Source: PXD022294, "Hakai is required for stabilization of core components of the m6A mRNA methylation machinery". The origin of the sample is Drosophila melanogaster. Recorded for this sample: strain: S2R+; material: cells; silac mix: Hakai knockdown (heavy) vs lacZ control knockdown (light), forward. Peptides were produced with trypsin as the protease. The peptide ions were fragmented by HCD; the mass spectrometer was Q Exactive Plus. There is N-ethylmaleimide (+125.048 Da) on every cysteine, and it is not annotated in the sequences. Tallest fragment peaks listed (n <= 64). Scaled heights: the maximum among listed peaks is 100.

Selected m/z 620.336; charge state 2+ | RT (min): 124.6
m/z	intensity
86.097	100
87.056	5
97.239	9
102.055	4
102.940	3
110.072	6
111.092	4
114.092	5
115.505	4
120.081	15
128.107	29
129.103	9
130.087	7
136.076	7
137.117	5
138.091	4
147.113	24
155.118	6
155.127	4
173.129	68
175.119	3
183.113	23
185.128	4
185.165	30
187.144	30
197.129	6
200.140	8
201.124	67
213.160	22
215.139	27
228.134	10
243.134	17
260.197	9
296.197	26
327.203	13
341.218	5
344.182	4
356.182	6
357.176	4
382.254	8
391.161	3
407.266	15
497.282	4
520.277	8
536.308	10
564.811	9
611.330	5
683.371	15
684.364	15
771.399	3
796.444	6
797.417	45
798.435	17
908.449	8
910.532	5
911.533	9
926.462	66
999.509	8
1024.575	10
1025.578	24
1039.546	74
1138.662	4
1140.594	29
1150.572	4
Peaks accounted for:
86.10,Imm-L/I
1039.55,y8
173.13,a2
201.12,b2
926.46,y7
797.42,y6
187.14,int(TL-28)
1140.59,y9
215.14,int(TL)
296.20,b3-18
147.11,y1
183.11,b2-18
243.13,int(LE)
407.27,y3
120.08,Imm-F
683.37,y5
536.31,y4
260.20,y2
129.10,y1-18
520.28,y8^2
908.45,y7-18
130.09,y1-17
197.13,int(TL-18)
611.33,parent-18^2
87.06,Imm-N
102.06,Imm-E
344.18,int(TLE)
357.18,int(LEN)
391.16,int(ENF)
Best hit: VTLENFEFLK
Assignment confidence: 99%
Other candidates: none close
PTMs: none; Theoretical neutral mass: 1238.6547 Da; Intensity explained: 70%; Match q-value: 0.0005; Neutral mass: 1238.657 Da; Order not shown by the fragments: none